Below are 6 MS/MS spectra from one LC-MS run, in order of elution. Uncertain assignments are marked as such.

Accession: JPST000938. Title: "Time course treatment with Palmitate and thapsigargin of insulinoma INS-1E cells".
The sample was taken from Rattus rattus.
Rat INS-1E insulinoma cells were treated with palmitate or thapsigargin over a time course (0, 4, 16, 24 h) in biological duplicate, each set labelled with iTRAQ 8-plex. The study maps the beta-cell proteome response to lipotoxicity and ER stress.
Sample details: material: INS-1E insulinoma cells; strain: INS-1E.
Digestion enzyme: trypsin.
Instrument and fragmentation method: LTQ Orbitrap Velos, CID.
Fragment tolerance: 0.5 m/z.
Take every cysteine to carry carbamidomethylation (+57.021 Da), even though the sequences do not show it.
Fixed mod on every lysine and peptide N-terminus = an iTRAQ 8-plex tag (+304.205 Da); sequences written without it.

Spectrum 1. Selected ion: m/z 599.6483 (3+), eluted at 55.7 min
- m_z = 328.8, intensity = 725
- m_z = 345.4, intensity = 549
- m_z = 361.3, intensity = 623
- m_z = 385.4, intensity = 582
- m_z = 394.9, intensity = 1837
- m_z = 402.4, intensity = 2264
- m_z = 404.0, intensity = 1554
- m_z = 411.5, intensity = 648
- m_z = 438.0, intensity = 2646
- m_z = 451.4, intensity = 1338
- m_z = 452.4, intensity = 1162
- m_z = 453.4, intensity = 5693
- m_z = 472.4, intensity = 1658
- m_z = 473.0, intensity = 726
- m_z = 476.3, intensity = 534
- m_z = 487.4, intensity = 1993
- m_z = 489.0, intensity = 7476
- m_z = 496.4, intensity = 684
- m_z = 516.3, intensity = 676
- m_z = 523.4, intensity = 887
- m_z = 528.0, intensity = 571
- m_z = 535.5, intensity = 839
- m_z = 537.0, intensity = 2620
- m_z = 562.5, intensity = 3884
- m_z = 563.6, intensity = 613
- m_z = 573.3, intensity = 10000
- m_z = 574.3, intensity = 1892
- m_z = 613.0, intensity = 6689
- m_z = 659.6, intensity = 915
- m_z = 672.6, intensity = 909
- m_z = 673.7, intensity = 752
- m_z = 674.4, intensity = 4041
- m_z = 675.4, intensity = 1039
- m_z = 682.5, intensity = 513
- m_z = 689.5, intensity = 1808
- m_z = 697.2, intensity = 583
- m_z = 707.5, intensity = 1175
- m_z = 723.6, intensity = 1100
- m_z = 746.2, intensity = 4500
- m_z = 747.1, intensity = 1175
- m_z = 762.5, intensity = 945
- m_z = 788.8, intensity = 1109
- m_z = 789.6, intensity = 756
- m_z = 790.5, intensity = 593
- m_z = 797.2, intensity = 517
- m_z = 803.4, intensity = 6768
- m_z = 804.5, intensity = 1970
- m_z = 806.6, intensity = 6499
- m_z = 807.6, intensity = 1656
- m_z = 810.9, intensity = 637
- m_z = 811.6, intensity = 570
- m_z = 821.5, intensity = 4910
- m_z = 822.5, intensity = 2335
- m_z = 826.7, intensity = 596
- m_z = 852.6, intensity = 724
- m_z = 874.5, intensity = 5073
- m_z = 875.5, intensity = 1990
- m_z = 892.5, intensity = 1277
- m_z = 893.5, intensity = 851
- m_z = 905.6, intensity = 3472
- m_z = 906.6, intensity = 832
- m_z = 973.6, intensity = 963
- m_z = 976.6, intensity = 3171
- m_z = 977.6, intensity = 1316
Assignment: TTP[+15.9949]SVVAFTPDGER
Est. probability: 60%
Alternatives: n/a
Observed mass: 1795.923 Da
Ions assigned:
361.3,y3
402.4,y7-18^2
411.5,y7^2
476.3,y4
487.4,y9-18^2
489.0,b7^2
496.4,y9^2
537.0,y10-18^2
562.5,b8^2
573.3,y5
574.3,y5 isotope
613.0,b9^2
674.4,y6
675.4,y6 isotope
689.5,b4-18
707.5,b4
806.6,b5
807.6,b5 isotope
821.5,y7
822.5,y7 isotope
892.5,y8
893.5,y8 isotope
905.6,b6
906.6,b6 isotope
973.6,y9-18
976.6,b7
977.6,b7 isotope

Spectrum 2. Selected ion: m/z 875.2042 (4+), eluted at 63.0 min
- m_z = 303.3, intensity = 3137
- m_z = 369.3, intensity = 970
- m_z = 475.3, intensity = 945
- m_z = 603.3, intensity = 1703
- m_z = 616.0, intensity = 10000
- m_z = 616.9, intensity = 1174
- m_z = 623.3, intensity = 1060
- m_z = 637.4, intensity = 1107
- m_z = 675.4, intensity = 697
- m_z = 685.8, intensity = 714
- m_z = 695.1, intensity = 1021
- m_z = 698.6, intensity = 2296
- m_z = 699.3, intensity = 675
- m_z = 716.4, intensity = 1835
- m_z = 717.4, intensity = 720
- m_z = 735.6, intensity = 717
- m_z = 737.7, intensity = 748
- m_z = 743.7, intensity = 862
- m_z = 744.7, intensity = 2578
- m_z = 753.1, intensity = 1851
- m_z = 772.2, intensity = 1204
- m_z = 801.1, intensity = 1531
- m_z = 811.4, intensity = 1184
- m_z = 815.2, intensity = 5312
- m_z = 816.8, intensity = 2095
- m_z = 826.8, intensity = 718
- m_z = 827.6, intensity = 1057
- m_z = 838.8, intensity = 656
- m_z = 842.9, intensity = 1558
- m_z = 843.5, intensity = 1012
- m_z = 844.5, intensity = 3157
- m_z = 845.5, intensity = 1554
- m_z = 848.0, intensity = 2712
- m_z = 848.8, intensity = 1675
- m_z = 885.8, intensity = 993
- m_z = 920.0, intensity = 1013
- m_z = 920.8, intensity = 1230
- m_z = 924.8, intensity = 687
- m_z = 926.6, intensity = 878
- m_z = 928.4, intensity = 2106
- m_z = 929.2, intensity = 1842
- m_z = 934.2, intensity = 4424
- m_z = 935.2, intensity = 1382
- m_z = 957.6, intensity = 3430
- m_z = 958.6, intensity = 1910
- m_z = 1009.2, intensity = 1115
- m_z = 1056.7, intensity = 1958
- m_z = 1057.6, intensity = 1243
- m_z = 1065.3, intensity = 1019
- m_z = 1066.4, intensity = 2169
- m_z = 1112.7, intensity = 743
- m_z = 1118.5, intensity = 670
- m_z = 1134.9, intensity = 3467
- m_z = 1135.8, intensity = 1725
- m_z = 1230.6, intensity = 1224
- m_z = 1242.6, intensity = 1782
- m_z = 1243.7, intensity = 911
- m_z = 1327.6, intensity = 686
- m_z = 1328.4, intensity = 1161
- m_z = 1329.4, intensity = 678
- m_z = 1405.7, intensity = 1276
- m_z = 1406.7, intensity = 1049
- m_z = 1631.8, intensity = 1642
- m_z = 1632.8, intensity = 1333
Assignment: KFACN[+0.9840]GTVIEHPEYGEVIQLQGDQR
Est. probability: 98%
Alternatives: n/a
Intensity explained: 69%; Cleavages seen: 14 of 24; Observed mass: 3496.788 Da; Order not shown by the fragments: F2-N5, G6-V8, E10-H11, P12-E13, G15-E16, G22-D23, Q24-R25
Ions assigned:
303.3,y2
369.3,b1^2
475.3,y4
603.3,y5
616.0,b5^2
695.1,b7^2 or y12-17^2
699.3,y6-17
716.4,y6
717.4,y6 isotope
737.7,b1
744.7,b8^2
753.1,b14^3
801.1,b9^2
815.2,b16^3
816.8,y14^2
827.6,y7-17
844.5,y7
845.5,y7 isotope
848.0,b17^3
885.8,b18^3
928.4,b19^3
934.2,b11^2
957.6,y8
958.6,y8 isotope
1056.7,y9
1057.6,y9 isotope
1134.9,y20^2
1230.6,b5
1242.6,y11
1243.7,y11 isotope
1327.6,b18^2
1405.7,y12
1406.7,y12 isotope
1631.8,y14
1632.8,y14 isotope

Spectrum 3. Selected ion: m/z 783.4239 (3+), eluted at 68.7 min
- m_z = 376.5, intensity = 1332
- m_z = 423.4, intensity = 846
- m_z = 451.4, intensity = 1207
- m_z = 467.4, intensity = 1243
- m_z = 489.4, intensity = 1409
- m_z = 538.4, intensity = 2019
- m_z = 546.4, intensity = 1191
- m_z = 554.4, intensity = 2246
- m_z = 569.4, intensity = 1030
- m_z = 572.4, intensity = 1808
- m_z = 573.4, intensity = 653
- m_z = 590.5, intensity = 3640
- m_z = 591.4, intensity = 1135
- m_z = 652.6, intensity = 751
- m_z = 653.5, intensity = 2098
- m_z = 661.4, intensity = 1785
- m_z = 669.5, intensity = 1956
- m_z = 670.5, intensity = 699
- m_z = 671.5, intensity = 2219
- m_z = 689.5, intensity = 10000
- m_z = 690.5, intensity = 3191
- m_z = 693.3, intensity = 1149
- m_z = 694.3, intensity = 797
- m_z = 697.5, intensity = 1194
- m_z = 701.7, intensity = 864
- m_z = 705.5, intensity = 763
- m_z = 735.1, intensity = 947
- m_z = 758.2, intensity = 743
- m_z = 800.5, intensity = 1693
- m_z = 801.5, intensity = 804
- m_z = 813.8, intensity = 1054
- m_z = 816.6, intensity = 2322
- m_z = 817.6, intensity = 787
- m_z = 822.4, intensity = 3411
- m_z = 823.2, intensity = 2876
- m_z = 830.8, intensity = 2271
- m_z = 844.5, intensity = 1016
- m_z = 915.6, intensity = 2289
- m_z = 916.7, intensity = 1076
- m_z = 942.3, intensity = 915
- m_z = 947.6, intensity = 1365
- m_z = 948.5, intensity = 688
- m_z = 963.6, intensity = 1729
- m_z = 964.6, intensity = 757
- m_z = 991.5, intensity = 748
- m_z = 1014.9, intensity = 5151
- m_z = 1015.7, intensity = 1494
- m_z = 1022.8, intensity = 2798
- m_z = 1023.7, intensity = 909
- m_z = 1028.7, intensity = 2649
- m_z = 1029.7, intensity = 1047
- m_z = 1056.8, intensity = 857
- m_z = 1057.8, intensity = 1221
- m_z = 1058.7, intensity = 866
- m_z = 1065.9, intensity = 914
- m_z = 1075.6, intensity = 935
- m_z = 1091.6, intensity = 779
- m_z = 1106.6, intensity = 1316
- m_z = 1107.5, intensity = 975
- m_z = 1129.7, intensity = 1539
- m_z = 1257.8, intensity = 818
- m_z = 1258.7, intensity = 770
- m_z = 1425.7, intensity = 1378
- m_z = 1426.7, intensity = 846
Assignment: ALTVPELTQQM[+31.9898]FDSK
Est. probability: 90%
Alternatives: n/a
Intensity explained: 49%; Cleavages seen: 13 of 14; Observed mass: 2347.250 Da; Order not shown by the fragments: P5-E6
Ions assigned:
376.5,b1
451.4,y1
489.4,b2
538.4,y2
546.4,y6^2
572.4,b3-18
573.4,b3-18 isotope
590.5,b3
591.4,b3 isotope
653.5,y3
671.5,b4-18
689.5,b4
690.5,b4 isotope
800.5,y4
801.5,y4 isotope
830.8,y11^2
915.6,b6
916.7,b6 isotope
963.6,y5
964.6,y5 isotope
1028.7,b7
1029.7,b7 isotope
1091.6,y6
1129.7,b8
1257.8,b9
1258.7,b9 isotope

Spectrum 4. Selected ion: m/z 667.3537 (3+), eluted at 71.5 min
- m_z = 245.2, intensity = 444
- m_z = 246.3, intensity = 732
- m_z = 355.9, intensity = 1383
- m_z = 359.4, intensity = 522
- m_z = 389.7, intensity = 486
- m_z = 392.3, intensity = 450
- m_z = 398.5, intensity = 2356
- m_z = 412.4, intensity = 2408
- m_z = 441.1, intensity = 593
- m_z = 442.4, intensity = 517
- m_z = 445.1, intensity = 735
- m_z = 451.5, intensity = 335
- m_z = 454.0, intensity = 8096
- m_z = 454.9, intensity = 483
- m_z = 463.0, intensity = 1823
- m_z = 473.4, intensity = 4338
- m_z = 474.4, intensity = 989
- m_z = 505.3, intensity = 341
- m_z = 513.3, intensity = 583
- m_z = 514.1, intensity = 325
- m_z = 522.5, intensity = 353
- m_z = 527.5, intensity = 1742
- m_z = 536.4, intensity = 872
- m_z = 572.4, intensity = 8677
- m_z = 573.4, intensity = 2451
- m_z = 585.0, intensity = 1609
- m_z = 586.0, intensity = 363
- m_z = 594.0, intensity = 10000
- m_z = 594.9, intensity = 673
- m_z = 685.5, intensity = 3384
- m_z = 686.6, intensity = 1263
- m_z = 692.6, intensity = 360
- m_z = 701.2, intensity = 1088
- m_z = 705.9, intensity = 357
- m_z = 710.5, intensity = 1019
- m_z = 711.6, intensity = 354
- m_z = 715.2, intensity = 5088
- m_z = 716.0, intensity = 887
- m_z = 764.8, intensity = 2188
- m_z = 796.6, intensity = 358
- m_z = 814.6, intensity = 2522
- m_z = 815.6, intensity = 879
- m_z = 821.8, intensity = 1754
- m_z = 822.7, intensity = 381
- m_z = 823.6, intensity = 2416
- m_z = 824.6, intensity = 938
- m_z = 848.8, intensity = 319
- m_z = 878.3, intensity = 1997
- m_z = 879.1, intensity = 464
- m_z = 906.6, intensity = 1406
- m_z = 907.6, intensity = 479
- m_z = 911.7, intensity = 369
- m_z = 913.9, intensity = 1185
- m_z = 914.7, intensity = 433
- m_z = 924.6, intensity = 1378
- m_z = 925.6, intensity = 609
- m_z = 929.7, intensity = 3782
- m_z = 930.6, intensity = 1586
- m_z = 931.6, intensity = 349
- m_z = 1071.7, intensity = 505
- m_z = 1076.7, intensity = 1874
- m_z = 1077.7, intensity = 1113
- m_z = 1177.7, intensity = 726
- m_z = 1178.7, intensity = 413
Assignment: HN[-17.0265]GNITFDEIVNIAR
Est. probability: 50%
Alternatives: HNGN[-17.0265]ITFDEIVNIAR (25%)
Positional isomers that this scan does not fully resolve.
Observed mass: 1999.039 Da
Ions assigned (top candidate):
246.3,y2
355.9,b4^2
359.4,y3
412.4,b5^2
442.4,b1
463.0,b6^2
473.4,y4
474.4,y4 isotope
522.5,b2-17
527.5,b7-18^2
536.4,b7^2
572.4,y5
573.4,y5 isotope
585.0,b8-18^2
594.0,b8^2
685.5,y6
686.6,y6 isotope
710.5,b4
711.6,b4 isotope
715.2,b10^2
764.8,b11^2
796.6,y7-18
814.6,y7
815.6,y7 isotope
821.8,b12^2
823.6,b5
824.6,b5 isotope
878.3,b13^2
906.6,b6-18
913.9,b14^2
924.6,b6
925.6,b6 isotope
929.7,y8
930.6,y8 isotope
1071.7,b7
1076.7,y9
1077.7,y9 isotope
1177.7,y10
1178.7,y10 isotope

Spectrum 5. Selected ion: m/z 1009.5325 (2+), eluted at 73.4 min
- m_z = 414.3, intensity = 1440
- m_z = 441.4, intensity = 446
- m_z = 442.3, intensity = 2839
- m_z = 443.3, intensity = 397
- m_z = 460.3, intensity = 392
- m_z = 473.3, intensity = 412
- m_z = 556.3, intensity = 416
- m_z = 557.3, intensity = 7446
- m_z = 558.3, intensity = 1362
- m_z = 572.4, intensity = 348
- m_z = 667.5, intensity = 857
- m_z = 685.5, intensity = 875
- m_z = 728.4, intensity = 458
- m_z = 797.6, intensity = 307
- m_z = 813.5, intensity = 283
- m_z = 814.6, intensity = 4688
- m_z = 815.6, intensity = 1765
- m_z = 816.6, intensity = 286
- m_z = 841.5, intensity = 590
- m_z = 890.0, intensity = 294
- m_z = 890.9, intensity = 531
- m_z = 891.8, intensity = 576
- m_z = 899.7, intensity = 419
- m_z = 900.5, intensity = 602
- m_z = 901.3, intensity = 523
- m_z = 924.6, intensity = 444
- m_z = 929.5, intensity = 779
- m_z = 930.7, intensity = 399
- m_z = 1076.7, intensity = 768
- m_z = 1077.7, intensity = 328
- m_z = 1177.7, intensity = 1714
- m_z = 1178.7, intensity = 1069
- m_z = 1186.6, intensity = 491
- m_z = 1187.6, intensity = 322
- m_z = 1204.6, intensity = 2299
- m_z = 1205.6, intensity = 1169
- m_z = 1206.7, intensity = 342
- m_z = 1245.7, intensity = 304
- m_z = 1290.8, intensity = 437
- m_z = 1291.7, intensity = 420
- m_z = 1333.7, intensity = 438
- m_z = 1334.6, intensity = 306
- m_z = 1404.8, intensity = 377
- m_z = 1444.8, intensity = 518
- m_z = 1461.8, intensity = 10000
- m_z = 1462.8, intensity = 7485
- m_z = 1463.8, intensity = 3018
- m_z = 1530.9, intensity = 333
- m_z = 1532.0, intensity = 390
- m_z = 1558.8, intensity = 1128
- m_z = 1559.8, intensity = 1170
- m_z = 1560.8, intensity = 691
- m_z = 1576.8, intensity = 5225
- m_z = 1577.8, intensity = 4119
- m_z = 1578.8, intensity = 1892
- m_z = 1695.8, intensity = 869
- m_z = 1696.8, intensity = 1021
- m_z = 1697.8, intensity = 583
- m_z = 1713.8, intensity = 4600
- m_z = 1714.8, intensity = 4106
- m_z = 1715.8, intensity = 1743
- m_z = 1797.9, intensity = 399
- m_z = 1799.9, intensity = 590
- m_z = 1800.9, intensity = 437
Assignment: HN[+0.9840]GNITFDEIVNIAR
Est. probability: 98%
Alternatives: n/a
Intensity explained: 70%; Cleavages seen: 11 of 14; Observed mass: 2017.050 Da; Order not shown by the fragments: N12-R15
Ions assigned:
414.3,a1
442.3,b1
443.3,b1 isotope
473.3,y4
557.3,b2
558.3,b2 isotope
572.4,y5
667.5,y6-18 or b9^2
685.5,y6
728.4,b4
797.6,y7-17
813.5,a5
814.6,y7
815.6,y7 isotope
841.5,b5
924.6,b6-18
929.5,y8
930.7,y8 isotope
1076.7,y9
1077.7,y9 isotope
1177.7,y10
1178.7,y10 isotope
1186.6,b8-18
1204.6,b8
1205.6,b8 isotope
1290.8,y11
1291.7,y11 isotope
1333.7,b9
1334.6,b9 isotope
1404.8,y12
1444.8,y13-17
1461.8,y13
1462.8,y13 isotope
1558.8,y14-18
1576.8,y14
1577.8,y14 isotope

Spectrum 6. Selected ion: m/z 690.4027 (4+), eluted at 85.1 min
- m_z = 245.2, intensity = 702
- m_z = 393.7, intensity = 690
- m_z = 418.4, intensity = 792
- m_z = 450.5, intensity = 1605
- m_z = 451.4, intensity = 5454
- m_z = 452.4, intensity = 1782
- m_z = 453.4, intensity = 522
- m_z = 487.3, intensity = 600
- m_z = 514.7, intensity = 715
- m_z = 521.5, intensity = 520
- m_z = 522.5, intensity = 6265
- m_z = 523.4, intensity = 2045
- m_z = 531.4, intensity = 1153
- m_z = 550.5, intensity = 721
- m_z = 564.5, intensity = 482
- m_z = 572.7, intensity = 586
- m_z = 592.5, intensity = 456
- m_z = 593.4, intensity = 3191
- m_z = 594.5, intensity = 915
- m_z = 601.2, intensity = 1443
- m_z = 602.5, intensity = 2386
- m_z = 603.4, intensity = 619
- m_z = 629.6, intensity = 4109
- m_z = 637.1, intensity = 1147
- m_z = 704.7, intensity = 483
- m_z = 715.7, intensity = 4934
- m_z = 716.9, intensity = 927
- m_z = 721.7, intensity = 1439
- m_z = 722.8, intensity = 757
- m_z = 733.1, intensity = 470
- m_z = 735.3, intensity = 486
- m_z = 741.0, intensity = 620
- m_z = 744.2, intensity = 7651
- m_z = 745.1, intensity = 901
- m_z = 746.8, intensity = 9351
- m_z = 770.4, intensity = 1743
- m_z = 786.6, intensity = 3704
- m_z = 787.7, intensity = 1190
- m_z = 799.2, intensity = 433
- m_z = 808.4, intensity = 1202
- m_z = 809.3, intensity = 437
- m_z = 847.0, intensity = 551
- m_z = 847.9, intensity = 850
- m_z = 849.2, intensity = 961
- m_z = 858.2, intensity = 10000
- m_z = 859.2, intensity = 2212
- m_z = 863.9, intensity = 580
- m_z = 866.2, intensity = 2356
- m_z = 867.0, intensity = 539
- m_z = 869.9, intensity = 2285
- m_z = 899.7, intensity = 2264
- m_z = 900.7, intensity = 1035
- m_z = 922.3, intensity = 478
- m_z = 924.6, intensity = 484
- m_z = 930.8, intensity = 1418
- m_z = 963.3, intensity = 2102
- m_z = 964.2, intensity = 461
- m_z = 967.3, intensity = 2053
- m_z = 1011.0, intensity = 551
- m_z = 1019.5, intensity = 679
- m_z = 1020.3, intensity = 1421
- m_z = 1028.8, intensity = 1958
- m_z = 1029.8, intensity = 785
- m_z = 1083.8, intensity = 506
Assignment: LLAALLEDEGGN[+0.9840]GRPLLQAAK
Est. probability: 95%
Alternatives: n/a
Intensity explained: 69%; Cleavages seen: 17 of 20; Observed mass: 2757.582 Da; Order not shown by the fragments: A4-L5, G11-N12, P15-L16
Ions assigned:
418.4,b1
450.5,b6^2
451.4,y1
452.4,y1 isotope
522.5,y2
523.4,y2 isotope
531.4,b2
593.4,y3
594.5,y3 isotope
601.2,y8^2
602.5,b3
603.4,b3 isotope
629.6,y9^2
637.1,b9^2
715.7,y11^2
721.7,y4
722.8,y4 isotope
744.2,y12^2
786.6,b5
787.7,b5 isotope
808.4,y13^2
849.2,b14-18^2
858.2,b14^2
866.2,y14^2
899.7,b6
900.7,b6 isotope
930.8,y15^2
963.3,b16^2
1028.8,b7
1029.8,b7 isotope
1083.8,b18^2